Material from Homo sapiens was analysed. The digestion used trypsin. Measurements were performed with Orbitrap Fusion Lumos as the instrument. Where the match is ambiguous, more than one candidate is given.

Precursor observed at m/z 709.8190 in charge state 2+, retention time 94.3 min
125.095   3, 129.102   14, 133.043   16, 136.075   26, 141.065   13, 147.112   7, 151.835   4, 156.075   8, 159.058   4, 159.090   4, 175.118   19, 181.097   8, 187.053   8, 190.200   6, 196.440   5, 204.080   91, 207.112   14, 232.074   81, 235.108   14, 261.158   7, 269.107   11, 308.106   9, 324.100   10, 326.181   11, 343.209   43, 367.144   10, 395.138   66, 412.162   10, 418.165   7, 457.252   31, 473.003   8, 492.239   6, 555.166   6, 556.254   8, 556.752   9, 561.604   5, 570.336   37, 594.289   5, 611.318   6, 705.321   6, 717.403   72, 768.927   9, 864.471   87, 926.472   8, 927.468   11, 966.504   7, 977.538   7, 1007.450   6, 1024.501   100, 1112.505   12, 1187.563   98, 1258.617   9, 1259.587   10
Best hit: C(cam)AYC(cam)FFLNPAR
Reliability: almost certain, 99%
Mods: carbamidomethylation on C1 and carbamidomethylation on C4 | Formula: C64H91N17O16S2 | Theoretical neutral mass: 1417.6271 Da | Precursor error: -2.6 ppm | Explained intensity: 78% | Source protein: Endoplasmic reticulum junction formation protein lunapark (LNPK, Q9C0E8) | Location: 298-308 | Species: Homo sapiens | Stretches of unproven order: C1-A2, P9-A10
Fragment ions: {"y1": 175.12, "y3": 343.21, "y4": 457.25, "y5": 570.34, "y6": 717.40, "y7": 864.47, "y8": 1024.50, "y9": 1187.56, "y9 2+": 594.29, "b2": 232.07, "b3": 395.14, "b4": 555.17, "y3-NH3": 326.18, "a1": 133.04, "a2": 204.08, "a3": 367.14, "internal AY-CO": 207.11, "internal AY": 235.11, "internal FL": 261.16, "internal C(cam)F": 308.11, "internal YC(cam)": 324.10, "Imm-Y": 136.08}